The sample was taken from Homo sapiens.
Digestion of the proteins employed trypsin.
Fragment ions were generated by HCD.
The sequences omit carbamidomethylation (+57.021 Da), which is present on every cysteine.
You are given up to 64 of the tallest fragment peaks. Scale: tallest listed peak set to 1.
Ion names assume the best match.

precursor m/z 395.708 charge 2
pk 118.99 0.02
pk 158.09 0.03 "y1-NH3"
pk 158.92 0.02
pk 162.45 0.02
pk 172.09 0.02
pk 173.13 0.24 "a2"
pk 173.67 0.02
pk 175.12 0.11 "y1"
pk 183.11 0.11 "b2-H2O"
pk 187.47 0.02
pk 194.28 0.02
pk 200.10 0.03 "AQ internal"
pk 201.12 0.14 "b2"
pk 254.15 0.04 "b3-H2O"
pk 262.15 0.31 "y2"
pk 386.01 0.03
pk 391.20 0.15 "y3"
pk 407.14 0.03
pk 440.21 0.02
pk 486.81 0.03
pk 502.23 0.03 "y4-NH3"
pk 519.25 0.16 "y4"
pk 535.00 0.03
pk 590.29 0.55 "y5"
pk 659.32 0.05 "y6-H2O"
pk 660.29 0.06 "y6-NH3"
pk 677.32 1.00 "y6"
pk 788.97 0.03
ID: ISAQESR
Confidence in the match: very high
Formula: C31H55N11O13
Monoisotopic mass: 789.3981 Da
Matched intensity: 91%
Bond coverage: 6 of 6
Neutral mass: 789.401 Da
Stretches of unproven order: none